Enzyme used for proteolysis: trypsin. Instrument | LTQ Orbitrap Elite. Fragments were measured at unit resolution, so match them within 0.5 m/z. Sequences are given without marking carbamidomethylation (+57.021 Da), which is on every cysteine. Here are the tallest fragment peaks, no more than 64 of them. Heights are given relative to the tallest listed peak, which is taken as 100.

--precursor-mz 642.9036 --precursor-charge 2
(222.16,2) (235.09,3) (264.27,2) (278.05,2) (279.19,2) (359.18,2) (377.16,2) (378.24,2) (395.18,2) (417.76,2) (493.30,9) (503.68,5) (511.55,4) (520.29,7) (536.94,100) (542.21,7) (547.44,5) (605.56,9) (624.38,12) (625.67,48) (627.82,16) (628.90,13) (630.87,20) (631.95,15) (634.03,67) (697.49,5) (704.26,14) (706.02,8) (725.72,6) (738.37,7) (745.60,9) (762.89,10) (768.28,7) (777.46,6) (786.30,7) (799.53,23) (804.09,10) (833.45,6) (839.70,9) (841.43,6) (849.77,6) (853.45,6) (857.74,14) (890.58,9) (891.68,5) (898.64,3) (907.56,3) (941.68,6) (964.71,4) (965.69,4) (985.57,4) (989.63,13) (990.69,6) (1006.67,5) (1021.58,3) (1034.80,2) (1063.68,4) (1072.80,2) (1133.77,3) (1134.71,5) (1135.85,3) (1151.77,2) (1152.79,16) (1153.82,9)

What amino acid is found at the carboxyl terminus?
K (lysine).

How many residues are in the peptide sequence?
The peptide is 11 residues long.

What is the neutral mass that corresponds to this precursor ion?
From (m/z − 1.00728) × 2 we get 1283.793 Da.

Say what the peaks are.
222.16 y2; 279.19 b2-NH3; 377.16 b3-H2O; 395.18 b3; 547.44 y5; 605.56 b5-H2O; 634.03 precursor-H2O++; 738.37 b6; 777.46 y7; 833.45 b7-H2O; 890.58 y8; 891.68 y8 isotope; 964.71 b8; 989.63 y9; 990.69 y9 isotope; 1063.68 b9; 1152.79 y10; 1153.82 y10 isotope

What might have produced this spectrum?
1. K[Label:2H(4)]YVLDDLIVAK[Label:2H(4)] 99%

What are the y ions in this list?
y2, y5, y7, y8, y9 and y10.

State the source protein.
Exocyst complex component 3 (EXOC3, O60645), residues 284 to 294.